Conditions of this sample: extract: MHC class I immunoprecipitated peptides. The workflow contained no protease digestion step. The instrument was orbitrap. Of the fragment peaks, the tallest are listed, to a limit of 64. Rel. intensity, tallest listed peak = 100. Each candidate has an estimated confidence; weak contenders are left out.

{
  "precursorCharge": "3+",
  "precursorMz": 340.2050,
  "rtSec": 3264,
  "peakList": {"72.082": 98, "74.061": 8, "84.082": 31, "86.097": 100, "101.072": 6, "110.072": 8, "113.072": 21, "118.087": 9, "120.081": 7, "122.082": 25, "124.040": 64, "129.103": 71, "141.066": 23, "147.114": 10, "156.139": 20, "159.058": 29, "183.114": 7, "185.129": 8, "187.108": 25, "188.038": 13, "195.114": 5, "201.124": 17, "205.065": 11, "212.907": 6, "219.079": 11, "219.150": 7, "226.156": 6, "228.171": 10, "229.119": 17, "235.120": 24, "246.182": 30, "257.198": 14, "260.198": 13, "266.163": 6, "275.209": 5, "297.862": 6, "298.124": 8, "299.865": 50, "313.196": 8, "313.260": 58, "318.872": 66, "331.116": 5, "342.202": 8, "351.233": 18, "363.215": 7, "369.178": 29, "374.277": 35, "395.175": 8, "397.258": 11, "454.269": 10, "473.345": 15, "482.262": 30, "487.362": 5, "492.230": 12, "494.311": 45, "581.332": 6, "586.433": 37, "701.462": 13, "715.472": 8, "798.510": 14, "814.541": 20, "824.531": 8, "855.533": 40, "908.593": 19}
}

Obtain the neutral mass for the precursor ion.
1017.593 Da, found by subtracting 1.00728 from the m/z and multiplying the difference by 3.

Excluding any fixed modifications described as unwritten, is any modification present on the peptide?
Yes. Present: oxidation on M2.

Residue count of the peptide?
The peptide is 9 residues long.

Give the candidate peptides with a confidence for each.
  GM[Oxidation]LDLVKKV, near certain

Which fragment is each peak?
118.09 y1+, 246.18 y2+, 374.28 y3+, 473.35 y4+, 586.43 y5+, 701.46 y6+, 351.23 y6++, 814.54 y7+, 205.07 b2+, 228.17 y2-H2O+, 141.07 b2-CH4SO+, 369.18 b4-CH4SO+, 482.26 b5-CH4SO+, 581.33 b6-CH4SO+, 318.87 p-CH4SO+++, 342.20 int LDL, 72.08 V immonium, 84.08 K-NH3 immonium, 86.10 L/I immonium

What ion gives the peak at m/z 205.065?
mz=205.065; ion=b2+; description=the first 2 residues (GM), charge 1+